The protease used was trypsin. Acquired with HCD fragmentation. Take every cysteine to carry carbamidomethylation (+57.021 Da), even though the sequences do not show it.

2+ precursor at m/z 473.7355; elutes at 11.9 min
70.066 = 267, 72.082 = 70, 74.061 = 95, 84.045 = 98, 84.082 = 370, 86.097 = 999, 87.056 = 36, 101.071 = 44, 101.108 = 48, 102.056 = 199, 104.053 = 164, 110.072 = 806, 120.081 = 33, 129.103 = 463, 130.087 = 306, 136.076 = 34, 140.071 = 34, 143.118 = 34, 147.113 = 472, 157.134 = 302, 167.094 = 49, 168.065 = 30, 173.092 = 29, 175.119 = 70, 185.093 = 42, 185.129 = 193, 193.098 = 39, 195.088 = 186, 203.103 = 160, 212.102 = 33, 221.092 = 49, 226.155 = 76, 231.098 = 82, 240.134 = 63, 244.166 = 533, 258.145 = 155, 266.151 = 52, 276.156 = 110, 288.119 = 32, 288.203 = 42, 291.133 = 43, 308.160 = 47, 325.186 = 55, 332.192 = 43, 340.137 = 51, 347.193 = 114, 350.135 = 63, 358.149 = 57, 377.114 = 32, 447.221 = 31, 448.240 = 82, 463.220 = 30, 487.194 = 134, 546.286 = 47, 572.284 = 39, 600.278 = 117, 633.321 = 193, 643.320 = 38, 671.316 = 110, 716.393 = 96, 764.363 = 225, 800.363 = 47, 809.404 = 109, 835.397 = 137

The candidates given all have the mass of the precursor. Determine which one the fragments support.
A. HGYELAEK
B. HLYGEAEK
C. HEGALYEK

Answer: A
How many b and y ions does each candidate match? 10 for A, 7 for B and 5 for C.

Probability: 99%
Fragment annotation: 147.113 (y1); 276.156 (y2); 347.193 (y3); 809.404 (y7); 195.088 (b2); 358.149 (b3); 487.194 (b4); 600.278 (b5); 671.316 (b6); 800.363 (b7); 129.103 (y1-H2O); 130.087 (y1-NH3); 258.145 (y2-H2O); 340.137 (b3-H2O); 167.094 (a2); 572.284 (a5); 643.320 (a6); 157.134 (internal LA-CO); 185.129 (internal LA); 193.098 (internal GY-CO); 221.092 (internal GY); 350.135 (internal GYE); 463.220 (internal GYEL); 84.045 (imm. E-H2O); 84.082 (imm. K-NH3); 86.097 (imm. L/I); 101.108 (imm. K); 102.056 (imm. E); 110.072 (imm. H); 136.076 (imm. Y)